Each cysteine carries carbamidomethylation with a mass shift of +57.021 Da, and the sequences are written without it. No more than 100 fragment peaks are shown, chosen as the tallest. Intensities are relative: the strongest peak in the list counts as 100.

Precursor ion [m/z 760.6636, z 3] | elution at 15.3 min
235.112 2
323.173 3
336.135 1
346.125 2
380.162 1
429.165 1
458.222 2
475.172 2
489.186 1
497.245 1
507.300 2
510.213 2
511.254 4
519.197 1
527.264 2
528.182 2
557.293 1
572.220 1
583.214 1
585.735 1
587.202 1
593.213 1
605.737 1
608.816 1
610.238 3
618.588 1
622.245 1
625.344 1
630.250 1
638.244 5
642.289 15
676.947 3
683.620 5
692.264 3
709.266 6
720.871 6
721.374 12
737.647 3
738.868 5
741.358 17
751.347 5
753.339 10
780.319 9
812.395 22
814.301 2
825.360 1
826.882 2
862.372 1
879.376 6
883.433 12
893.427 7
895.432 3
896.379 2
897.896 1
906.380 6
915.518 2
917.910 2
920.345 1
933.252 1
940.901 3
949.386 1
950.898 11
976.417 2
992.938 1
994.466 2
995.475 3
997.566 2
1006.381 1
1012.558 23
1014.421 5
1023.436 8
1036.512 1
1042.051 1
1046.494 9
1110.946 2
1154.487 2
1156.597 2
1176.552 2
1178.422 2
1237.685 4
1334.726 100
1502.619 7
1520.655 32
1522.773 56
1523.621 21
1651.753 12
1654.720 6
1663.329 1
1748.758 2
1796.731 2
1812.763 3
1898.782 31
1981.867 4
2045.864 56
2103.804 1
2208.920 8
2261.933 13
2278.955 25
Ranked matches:
- AYFSCTSAHTCTGDGTGM[+15.9949]ALR: fairly confident, 90%
Modifications: oxidation on M18; Molecular formula: C92H142N28O34S3; Mass error: +12.5 ppm; Explained intensity: 23%; Observed mass: 2278.969 Da; Order not fixed by the main ion series: T6-T10, G13-D14, G15-R21
Peaks accounted for: 721.374 (y7); 893.427 (y9); 994.466 (y10); 1154.487 (y11); 1651.753 (y16); 906.380 (y17++); 1898.782 (y18); 2045.864 (y19); 1023.436 (y19++); 2208.920 (y20); 235.112 (b2); 940.901 (y18-H2O++); 1981.867 (y19-CH4SO); 1014.421 (y19-H2O++); 995.475 (y10 iso1)

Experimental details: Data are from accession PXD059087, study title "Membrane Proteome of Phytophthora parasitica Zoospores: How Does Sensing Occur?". The sample analysed here came from Phytophthora nicotianae. Recorded for this sample: material: zoospore flagella membrane fraction; time: zoospore stage; medium: V8 liquid medium, then 2% water agar for 7 days, zoospores released in water; extract: membrane-enriched (Mem-PER), SDS-PAGE gel band in-gel tryptic digest. The digestion used trypsin. Instrument used: timsTOF Pro.